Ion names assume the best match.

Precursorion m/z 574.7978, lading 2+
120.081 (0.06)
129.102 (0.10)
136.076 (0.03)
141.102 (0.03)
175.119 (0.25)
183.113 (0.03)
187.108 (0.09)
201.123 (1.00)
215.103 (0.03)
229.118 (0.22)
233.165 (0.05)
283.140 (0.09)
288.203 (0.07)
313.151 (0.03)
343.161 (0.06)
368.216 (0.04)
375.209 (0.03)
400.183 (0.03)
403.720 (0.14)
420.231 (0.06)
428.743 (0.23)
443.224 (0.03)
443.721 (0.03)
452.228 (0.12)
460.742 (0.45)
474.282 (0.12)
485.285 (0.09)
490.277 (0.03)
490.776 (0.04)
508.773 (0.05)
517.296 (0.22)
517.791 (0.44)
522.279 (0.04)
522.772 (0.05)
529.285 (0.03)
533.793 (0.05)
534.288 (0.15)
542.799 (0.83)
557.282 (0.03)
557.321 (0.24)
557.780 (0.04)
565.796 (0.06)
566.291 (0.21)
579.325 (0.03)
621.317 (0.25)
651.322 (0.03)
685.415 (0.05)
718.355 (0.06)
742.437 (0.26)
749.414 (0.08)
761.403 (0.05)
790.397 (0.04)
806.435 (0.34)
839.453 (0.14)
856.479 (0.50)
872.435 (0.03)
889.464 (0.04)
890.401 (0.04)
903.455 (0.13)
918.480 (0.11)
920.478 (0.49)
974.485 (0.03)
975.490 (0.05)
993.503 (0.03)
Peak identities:
y1 175.119
a2 201.123
b2 229.118
y2 288.203
b3 343.161
y5²⁺ 375.209
b4 400.183
y6²⁺ 403.720
y7-CH4SO²⁺ 428.743
y7-NH3²⁺ 452.228
y7²⁺ 460.742
y3 474.282
y8-NH3²⁺ 508.773
parent-CH4SO²⁺ 542.799
y4-CH4SO 557.321
parent-H2O²⁺ 565.796
y4 621.317
y5-CH4SO 685.415
y6-CH4SO 742.437
y5 749.414
y6 806.435
y7-CH4SO 856.479
y7-NH3 903.455
y7 920.478
b8 974.485
Candidate: DINGKM(+15.99)WLR, probability 0.99
Chemical formula: C50H81N15O14S; Matched intensity: 69%; Bonds covered: 7 of 8; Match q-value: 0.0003; Protein match: E3 ubiquitin-protein ligase RNF213 (RNF213, Q63HN8); Organism: Homo sapiens; Order not fixed by the main ion series: D1-I2

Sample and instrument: In terms of species, the sample is from Homo sapiens. Experimental condition: extract: HLA-I bound peptides (immunoprecipitation). These peptides were analyzed without prior protease digestion. Fragmentation was carried out by HCD, with Orbitrap Fusion Lumos as the instrument.